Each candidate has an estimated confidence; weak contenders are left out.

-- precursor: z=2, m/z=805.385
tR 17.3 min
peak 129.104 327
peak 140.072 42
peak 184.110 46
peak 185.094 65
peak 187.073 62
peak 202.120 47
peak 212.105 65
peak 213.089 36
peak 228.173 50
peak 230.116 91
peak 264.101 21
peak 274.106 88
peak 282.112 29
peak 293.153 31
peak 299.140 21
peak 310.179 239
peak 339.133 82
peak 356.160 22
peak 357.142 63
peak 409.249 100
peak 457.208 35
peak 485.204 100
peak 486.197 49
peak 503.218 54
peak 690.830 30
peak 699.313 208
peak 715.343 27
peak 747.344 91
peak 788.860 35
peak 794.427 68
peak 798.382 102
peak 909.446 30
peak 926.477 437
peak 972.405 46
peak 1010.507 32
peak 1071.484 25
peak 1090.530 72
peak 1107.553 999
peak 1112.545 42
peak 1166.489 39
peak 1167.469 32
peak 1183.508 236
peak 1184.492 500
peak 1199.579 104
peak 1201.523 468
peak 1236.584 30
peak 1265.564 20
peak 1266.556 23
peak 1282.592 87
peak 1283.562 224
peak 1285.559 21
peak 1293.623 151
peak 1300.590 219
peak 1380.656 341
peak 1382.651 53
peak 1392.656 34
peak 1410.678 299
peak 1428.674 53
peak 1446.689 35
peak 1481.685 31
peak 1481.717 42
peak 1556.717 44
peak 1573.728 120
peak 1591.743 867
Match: QTSGEPSERNDVKY
How sure: 0.99
PTMs: none; Calculated mass: 1608.7380 Da; Matched intensity: 64%; Cleavages seen: 10 of 13; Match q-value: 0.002; Observed mass: 1608.755 Da; Termini: one end was not made by the enzyme; Order not fixed by the main ion series: S7-E8, R9-D11
Peaks accounted for: 1107.553 = y9; 1184.492 = b11-17; 1201.523 = b11; 1380.656 = y12; 1410.678 = b13-18; 310.179 = y2; 1183.508 = b11-18; 1283.562 = b12-17; 1300.590 = b12; 699.313 = int. PSERND; 1293.623 = y11; 409.249 = y3; 485.204 = b5-18; 230.116 = b2; 274.106 = int. SGE; 1282.592 = b12-18; 1090.530 = y9-17; 794.427 = y6; 212.105 = b2-18; 185.094 = int. PS; 357.142 = b4-17; 187.073 = int. GE; 503.218 = b5; 1428.674 = b13; 228.173 = int. VK; 202.120 = a2; 213.089 = b2-17; 1010.507 = y8; 293.153 = y2-17; 1481.685 = y13; 690.830 = y12(2+); 1236.584 = y10; 356.160 = b4-18; 299.140 = b3-18

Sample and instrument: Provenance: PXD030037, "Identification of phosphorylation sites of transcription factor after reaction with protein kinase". Derived from Malus domestica. In vitro kinase reaction products separated by 10% SDS-PAGE and stained with Coomassie; in-gel chymotrypsin digestion; nanoflow UPLC on an in-house C18 column (6-95% acetonitrile); Q Exactive top-20 data-dependent acquisition. Recorded for this sample: extract: in-gel chymotrypsin digest. Digest: chymotrypsin. Spectra were acquired on Q Exactive.